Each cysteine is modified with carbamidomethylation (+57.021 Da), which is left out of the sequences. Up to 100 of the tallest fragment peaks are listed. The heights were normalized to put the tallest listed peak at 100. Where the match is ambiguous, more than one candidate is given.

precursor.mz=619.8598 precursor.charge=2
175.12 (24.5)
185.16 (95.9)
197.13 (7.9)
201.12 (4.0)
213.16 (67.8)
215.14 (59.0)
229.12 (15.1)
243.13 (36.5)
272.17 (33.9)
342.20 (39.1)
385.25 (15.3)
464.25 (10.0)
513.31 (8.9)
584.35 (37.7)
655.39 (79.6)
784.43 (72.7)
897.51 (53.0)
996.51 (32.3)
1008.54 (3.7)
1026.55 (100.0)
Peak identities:
* 175.12 = y1
* 272.17 = y2
* 385.25 = y3
* 513.31 = y4
* 584.35 = y5
* 655.39 = y6
* 784.43 = y7
* 897.51 = y8
* 1026.55 = y9
* 213.16 = b2
* 342.20 = b3
* 1008.54 = y9-18
* 185.16 = a2
* 201.12 = int VE-28
* 215.14 = int EL-28
* 229.12 = int VE
* 243.13 = int EL
Candidate peptides:
1. IVELEAAQLPR: very strong
Mods: none
Monoisotopic mass: 1237.7030 Da
Matched intensity: 94%
Cleavages seen: 9 of 10
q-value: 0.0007
Residues whose order the peaks leave open: I1-V2

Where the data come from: enzyme=trypsin. Mass spectrometer: Q Exactive.